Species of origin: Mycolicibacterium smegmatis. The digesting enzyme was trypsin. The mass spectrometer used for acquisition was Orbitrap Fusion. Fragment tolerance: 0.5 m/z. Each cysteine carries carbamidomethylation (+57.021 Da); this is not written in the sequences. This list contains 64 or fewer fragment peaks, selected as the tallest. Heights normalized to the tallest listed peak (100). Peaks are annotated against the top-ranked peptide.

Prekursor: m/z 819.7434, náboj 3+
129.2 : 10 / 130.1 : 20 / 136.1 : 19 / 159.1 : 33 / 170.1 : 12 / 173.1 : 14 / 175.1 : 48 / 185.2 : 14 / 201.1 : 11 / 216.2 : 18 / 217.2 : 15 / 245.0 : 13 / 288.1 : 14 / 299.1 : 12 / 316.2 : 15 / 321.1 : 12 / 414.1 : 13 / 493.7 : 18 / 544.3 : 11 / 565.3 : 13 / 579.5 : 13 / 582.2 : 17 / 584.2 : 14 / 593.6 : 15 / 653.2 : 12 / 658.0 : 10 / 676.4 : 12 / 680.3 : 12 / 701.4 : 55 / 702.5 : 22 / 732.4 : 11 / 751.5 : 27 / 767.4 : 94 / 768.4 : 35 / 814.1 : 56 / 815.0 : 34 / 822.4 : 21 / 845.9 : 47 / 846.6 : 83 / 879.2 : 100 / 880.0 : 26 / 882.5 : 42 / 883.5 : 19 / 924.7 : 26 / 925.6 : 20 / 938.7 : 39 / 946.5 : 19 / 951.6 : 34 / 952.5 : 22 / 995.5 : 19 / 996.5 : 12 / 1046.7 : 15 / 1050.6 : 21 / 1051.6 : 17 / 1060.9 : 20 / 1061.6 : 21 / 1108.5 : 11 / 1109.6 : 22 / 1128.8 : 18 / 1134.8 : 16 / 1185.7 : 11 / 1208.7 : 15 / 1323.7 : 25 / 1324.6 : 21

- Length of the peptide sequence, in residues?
  Number of residues: 22.

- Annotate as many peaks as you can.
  {"y1": 175.1, "y4": 582.2, "y5": 653.2, "y7": 767.4, "y8": 882.5, "y9": 995.5, "y10": 1108.5, "y15²⁺": 879.2, "b2": 173.1, "b4²⁺": 159.1, "b7": 701.4, "b9²⁺": 493.7, "b15²⁺": 845.9, "b18²⁺": 938.7, "b20²⁺": 1060.9, "y2-NH3": 321.1, "y4-NH3": 565.3, "b4-H2O": 299.1, "p-H2O³⁺": 814.1, "immonium Y": 136.1, "b7 M+1": 702.5, "y7 M+1": 768.4, "y8 M+1": 883.5, "y9 M+1": 996.5}

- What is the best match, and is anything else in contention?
  ATGSLRDERESFLLDGGAPFYR (firm, 99%)

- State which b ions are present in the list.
  b2, b4, b7, b9, b15, b18 and b20.

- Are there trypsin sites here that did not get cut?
  Yes, 2: after R6 and R9.